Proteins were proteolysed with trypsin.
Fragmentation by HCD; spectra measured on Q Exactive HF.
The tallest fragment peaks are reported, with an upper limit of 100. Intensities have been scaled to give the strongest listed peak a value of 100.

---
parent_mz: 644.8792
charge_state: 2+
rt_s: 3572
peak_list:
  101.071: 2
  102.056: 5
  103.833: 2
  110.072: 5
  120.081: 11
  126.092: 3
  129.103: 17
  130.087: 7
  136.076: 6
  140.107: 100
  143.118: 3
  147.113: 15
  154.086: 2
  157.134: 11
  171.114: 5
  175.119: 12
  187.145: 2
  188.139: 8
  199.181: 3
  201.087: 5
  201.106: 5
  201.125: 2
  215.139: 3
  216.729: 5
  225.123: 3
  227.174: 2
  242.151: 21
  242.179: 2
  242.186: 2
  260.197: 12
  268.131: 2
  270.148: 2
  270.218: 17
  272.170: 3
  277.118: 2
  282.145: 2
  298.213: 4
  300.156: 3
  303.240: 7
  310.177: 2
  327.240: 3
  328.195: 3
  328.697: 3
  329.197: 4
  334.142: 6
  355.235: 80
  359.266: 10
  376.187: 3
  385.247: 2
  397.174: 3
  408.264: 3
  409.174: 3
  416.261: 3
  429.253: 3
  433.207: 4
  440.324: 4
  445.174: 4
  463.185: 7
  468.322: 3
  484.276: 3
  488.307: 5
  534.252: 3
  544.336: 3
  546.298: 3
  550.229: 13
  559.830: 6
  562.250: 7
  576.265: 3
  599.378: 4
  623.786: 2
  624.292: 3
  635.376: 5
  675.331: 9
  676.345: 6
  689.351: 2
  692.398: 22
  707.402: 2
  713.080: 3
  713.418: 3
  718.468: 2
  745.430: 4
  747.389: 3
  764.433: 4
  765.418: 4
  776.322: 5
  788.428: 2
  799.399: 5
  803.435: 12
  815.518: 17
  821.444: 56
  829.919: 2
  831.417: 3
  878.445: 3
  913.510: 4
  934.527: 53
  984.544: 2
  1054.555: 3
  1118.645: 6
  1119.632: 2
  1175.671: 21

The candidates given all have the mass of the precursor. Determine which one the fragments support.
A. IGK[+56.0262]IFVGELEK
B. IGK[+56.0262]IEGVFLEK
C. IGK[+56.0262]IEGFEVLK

Best fit: C
How many b and y ions does each candidate match? 9 for A, 11 for B and 14 for C.

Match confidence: 0.90
Ion assignments: 147.113 is y(1) +K | 260.197 is y(2) +L | 359.266 is y(3) +V | 488.307 is y(4) +E | 635.376 is y(5) +F | 692.398 is y(6) +G | 821.444 is y(7) +E | 934.527 is y(8) +I | 1118.645 is y(9) +K[+56.0262] | 559.830 is y(9)++ | 1175.671 is y(10) +G | 171.114 is b(2) +IG | 355.235 is b(3) +K[+56.0262] | 468.322 is b(4) +I | 129.103 is y(1)-H2O | 130.087 is y(1)-NH3 | 242.186 is y(2)-H2O | 803.435 is y(7)-H2O | 143.118 is a(2) | 327.240 is a(3) | 440.324 is a(4) | 242.151 is internal GK[+56.0262] | 270.218 is internal K[+56.0262]I-CO | 277.118 is internal FE | 282.145 is internal IEG-H2O | 298.213 is internal K[+56.0262]I | 300.156 is internal IEG | 334.142 is internal EGF | 376.187 is internal FEV | 433.207 is internal GFEV | 463.185 is internal EGFE | 484.276 is internal GK[+56.0262]IE | 102.056 is imm(E) | 120.081 is imm(F)